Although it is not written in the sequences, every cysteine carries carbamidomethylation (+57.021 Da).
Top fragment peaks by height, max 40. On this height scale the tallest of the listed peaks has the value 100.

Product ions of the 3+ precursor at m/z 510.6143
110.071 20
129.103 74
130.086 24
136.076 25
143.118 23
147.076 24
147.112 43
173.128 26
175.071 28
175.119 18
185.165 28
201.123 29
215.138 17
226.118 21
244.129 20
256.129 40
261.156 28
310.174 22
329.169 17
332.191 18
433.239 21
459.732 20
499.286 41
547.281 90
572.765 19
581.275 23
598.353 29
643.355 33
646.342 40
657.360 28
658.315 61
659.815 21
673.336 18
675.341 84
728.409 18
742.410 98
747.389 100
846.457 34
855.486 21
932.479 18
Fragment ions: 147.112 [y(1)], 261.156 [y(2)], 332.191 [y(3)], 433.239 [y(4)], 547.281 [y(5)], 675.341 [y(6)], 932.479 [y(9)], 499.286 [b(4)], 598.353 [b(5)], 742.410 [b(7)], 855.486 [b(8)], 129.103 [y(1)-H2O], 130.086 [y(1)-NH3], 244.129 [y(2)-NH3], 658.315 [y(6)-NH3], 329.169 [y(6)-H2O++]
ID: KQELVSGIQNTANK - 99%
Theoretical neutral mass: 1528.8209 Da; Precursor error: +0.1 ppm; Backbone bonds with an ion: 9 of 13; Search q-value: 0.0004; Protein: Uncharacterized protein (PSYICH_LOCUS7382, A0A9P0GE83); Taxon: Psylliodes chrysocephalus; Observed mass: 1528.821 Da; Stretches of unproven order: K1-L4, S6-G7

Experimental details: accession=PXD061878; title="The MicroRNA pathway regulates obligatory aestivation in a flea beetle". This sample is of Psylliodes chrysocephalus origin. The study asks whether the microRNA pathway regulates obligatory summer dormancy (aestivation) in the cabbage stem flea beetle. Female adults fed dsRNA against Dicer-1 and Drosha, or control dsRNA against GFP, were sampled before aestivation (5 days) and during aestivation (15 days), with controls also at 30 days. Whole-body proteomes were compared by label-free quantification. Digested with trypsin. Fragmentation was carried out by HCD, with Q Exactive as the instrument.